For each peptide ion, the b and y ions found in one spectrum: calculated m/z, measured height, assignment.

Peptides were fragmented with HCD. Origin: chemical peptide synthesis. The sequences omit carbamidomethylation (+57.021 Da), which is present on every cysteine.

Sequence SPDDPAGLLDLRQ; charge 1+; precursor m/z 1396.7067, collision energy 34
{303.178, 2}(y_2) {415.146, 2}(b_4) {416.262, 47}(y_3) {531.289, 2}(y_4) {753.341, 2}(b_8)
{814.478, 1}(y_7) {885.515, 1}(y_8) {981.452, 1}(b_10) {982.568, 100}(y_9) {1097.595, 10}(y_10)
{1212.622, 3}(y_11) {1250.638, 2}(b_12)

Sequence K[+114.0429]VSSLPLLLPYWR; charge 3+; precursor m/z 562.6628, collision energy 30
{175.119, 2}(y_1) {311.161, 22}(y_4 2+) {342.214, 1}(b_2) {361.198, 3}(y_2) {363.711, 12}(b_6 2+)
{367.703, 4}(y_5 2+) {420.253, 4}(b_7 2+) {429.246, 1}(b_3) {476.795, 4}(b_8 2+) {516.278, 2}(b_4)
{524.262, 6}(y_3) {529.313, 2}(y_8 2+) {621.314, 100}(y_4) {629.362, 31}(b_5) {726.414, 3}(b_6)
{734.398, 22}(y_5) {839.499, 39}(b_7) {847.482, 17}(y_6) {952.583, 23}(b_8) {960.567, 3}(y_7)
{1057.619, 2}(y_8) {1065.667, 4}(b_9)

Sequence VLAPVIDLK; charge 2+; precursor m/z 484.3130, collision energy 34
{147.113, 13}(y_1) {213.160, 97}(b_2) {260.197, 34}(y_2) {284.197, 9}(b_3) {342.718, 40}(y_6 2+)
{375.224, 19}(y_3) {378.237, 5}(y_7 2+) {381.250, 4}(b_4) {488.308, 26}(y_4) {587.376, 14}(y_5)
{684.429, 90}(y_6) {755.466, 100}(y_7) {868.550, 17}(y_8)

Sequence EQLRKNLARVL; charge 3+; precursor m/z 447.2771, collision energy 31
{132.102, 4}(y_1) {258.108, 5}(b_2) {286.200, 3}(y_5 2+) {387.271, 8}(y_3) {407.269, 5}(y_7 2+)
{458.309, 69}(y_4) {485.319, 46}(y_8 2+) {541.861, 100}(y_9 2+) {571.393, 57}(y_5) {605.891, 27}(y_10 2+)
{655.389, 4}(b_5) {685.436, 20}(y_6) {813.531, 5}(y_7)

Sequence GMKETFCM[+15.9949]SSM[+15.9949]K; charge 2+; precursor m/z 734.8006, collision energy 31
{147.113, 28}(y_1) {189.069, 9}(b_2) {294.148, 18}(y_2) {317.164, 25}(b_3) {381.180, 17}(y_3)
{446.207, 77}(b_4) {468.212, 19}(y_4) {544.714, 5}(b_9 2+) {547.254, 27}(b_5) {615.248, 16}(y_5)
{640.770, 77}(y_10 2+) {694.323, 45}(b_6) {706.290, 6}(y_11 2+) {775.278, 31}(y_6) {922.347, 37}(y_7)
{1023.394, 64}(y_8) {1088.421, 100}(b_9) {1152.437, 61}(y_9) {1280.532, 9}(y_10)

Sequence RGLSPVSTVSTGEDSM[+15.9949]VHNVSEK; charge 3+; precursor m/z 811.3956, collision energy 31
{147.113, 25}(y_1) {256.153, 32}(b_5 2+) {357.182, 13}(y_6 2+) {363.187, 43}(y_3) {414.246, 11}(b_4)
{449.261, 9}(b_9 2+) {462.256, 10}(y_4) {492.777, 14}(b_10 2+) {523.750, 28}(y_9 2+) {576.299, 46}(y_5)
{581.264, 9}(y_10 2+) {610.367, 41}(b_6) {674.296, 14}(y_12 2+) {697.399, 30}(b_7) {713.358, 61}(y_6)
{768.336, 15}(y_14 2+) {798.447, 92}(b_8) {810.880, 100}(b_16 2+) {812.426, 33}(y_7) {897.515, 57}(b_9)
{984.547, 30}(b_10) {985.965, 16}(b_19 2+) {1046.494, 10}(y_9) {1142.616, 12}(b_12) {1347.584, 33}(y_12)
{1386.686, 15}(b_14) {1448.632, 10}(y_13) {1535.664, 30}(y_14)

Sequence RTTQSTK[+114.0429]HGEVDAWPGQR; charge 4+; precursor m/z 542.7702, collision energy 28
{175.119, 2}(y_1) {229.130, 36}(y_4 2+) {303.178, 1}(y_2) {322.169, 2}(y_5 2+) {360.199, 11}(y_3)
{457.252, 100}(y_4) {485.571, 2}(b_12 3+) {487.262, 1}(b_4) {509.250, 3}(b_13 3+) {527.773, 1}(b_8 2+)
{571.276, 8}(b_14 3+) {620.805, 5}(b_10 2+) {643.331, 3}(y_5) {670.339, 5}(b_11 2+) {675.342, 1}(b_6)
{727.853, 15}(b_12 2+) {763.371, 69}(b_13 2+) {829.395, 1}(y_7) {856.411, 18}(b_14 2+) {917.480, 1}(b_7)

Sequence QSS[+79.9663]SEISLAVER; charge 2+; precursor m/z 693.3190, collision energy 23
{175.119, 7}(y_1) {216.098, 8}(b_2) {304.162, 19}(y_2) {383.096, 3}(b_3) {403.230, 25}(y_3)
{474.267, 38}(y_4) {587.351, 22}(y_5) {599.171, 7}(b_5) {629.290, 3}(y_11 2+) {674.383, 100}(y_6)
{712.255, 7}(b_6) {787.467, 42}(y_7) {916.510, 11}(y_8) {983.408, 3}(b_9) {1003.542, 11}(y_9)
{1170.540, 10}(y_10) {1257.572, 3}(y_11)

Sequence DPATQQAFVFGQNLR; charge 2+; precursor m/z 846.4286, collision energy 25
{175.119, 12}(y_1) {213.087, 18}(b_2) {284.124, 39}(b_3) {288.203, 7}(y_2) {385.172, 47}(b_4)
{402.246, 15}(y_3) {513.230, 32}(b_5) {530.305, 6}(y_4) {587.326, 66}(y_5) {590.317, 2}(y_10 2+)
{641.289, 41}(b_6) {654.346, 7}(y_11 2+) {704.870, 12}(y_12 2+) {712.326, 48}(b_7) {734.394, 100}(y_6)
{740.389, 3}(y_13 2+) {788.915, 19}(y_14 2+) {833.463, 62}(y_7) {859.394, 29}(b_8) {958.463, 31}(b_9)
{980.531, 75}(y_8) {1051.568, 69}(y_9) {1105.531, 12}(b_10) {1179.627, 48}(y_10) {1307.686, 24}(y_11)
{1408.733, 6}(y_12)

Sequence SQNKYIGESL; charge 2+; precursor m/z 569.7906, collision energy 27
{132.102, 27}(y_1) {216.098, 44}(b_2) {219.134, 100}(y_2) {330.141, 4}(b_3) {348.177, 3}(y_3)
{405.198, 7}(y_4) {458.236, 9}(b_4) {460.727, 9}(b_8 2+) {504.243, 6}(b_9 2+) {518.282, 6}(y_5)
{621.299, 18}(b_5) {681.345, 6}(y_6) {734.383, 45}(b_6) {791.405, 15}(b_7) {809.440, 9}(y_7)
{920.447, 45}(b_8) {923.483, 45}(y_8) {1007.479, 16}(b_9)